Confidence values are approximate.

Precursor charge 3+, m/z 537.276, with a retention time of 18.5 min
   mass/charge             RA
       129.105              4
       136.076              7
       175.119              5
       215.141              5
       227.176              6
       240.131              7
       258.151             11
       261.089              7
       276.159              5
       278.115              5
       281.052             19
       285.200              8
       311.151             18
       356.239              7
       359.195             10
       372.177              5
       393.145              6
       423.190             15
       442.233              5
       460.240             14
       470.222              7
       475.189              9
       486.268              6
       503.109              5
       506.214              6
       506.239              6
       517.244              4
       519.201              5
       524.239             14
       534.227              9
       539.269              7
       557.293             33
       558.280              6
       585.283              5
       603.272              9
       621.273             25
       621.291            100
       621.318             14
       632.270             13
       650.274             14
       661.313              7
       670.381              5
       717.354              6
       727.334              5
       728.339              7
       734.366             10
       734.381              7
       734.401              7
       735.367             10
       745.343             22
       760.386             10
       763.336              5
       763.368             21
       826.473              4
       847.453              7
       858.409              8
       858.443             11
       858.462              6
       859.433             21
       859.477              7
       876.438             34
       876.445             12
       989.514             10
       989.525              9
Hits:
  EKNYDLLLPTM[+15.9949]EK 99%
Molecular formula: C71H116N16O24S; Share of listed intensity explained: 59%; Backbone bonds with an ion: 7 of 12; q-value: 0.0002; Observed mass: 1608.806 Da
Marked peaks:
136.076: Imm-Y
227.176: int(LL)
240.131: b2-H2O
276.159: y2
278.115: int(NY)
311.151: y5++
359.195: y3-CH4SO
423.190: y3
460.240: y4-CH4SO
475.189: int(PTM[+15.9949]E)
486.268: b8-H2O++
517.244: b4-H2O
524.239: y4
557.293: y5-CH4SO
603.272: y5-H2O
621.291: y5
632.270: b5-H2O
650.274: b5
670.381: y6-CH4SO
717.354: y6-NH3
734.381: y6
735.367: a6
745.343: b6-H2O
763.368: b6
847.453: y7
858.443: b7-H2O
859.433: b7-NH3
876.445: b7
989.525: b8

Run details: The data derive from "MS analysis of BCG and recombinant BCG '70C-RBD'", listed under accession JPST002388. The sample: organism: Mycobacterium bovis BCG; medium: Sauton medium; extract: SDS-PAGE gel band, in-gel trypsin digest. Cleavage enzyme: trypsin. Source instrument: TripleTOF 5600.